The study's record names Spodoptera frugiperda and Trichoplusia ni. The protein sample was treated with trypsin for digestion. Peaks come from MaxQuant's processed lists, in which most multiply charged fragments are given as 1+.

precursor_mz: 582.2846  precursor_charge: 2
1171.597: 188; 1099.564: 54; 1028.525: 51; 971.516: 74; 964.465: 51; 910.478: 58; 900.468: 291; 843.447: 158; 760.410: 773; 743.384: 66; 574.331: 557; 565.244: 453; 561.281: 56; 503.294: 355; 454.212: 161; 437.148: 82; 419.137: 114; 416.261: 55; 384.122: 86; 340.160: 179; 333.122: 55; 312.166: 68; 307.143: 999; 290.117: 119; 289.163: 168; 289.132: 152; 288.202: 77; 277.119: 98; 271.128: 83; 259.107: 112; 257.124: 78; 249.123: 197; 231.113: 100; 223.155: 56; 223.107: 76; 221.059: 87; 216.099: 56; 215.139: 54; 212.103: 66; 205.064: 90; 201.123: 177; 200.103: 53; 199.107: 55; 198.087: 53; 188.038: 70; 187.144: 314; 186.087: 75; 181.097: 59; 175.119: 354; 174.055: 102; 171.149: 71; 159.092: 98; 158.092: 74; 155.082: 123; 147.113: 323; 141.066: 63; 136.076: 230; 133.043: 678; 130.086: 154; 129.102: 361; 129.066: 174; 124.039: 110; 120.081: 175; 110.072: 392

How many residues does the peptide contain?
It has 11 residues.

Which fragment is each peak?
y1 +R = 175.12, y2 +I = 288.20, y3 +Q = 416.26, y4 +S = 503.29, y5 +A = 574.33, y6 +W = 760.41, y8 +GM[Oxidation] = 964.47, b2 +AG = 129.07, b3 +A = 200.10, b4 +G = 257.12, y1-NH3 = 158.09, y6-NH3 = 743.38, y7-CH4SO = 843.45, y8-CH4SO = 900.47, y10-CH4SO = 1028.53, b5-CH4SO = 340.16, internal GAG = 186.09, internal GAGM[Oxidation] = 333.12, imm(W) = 159.09

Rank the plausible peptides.
AGAGM[Oxidation]WASQIR
Reliability: 0.99
Not ruled out: none in contention

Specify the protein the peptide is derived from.
Splicing factor 3B subunit 3 (LOC118272436, A0A2H1W0W3, Spodoptera frugiperda), residues 852 to 862; the same sequence is also encoded elsewhere (other genes: 1).

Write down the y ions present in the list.
y1, y2, y3, y4, y5, y6 and y8.

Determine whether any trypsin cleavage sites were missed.
None.

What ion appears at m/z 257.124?
m/z 257.124 corresponds to b4, i.e. the first 4 residues (AGAG), charge 1+.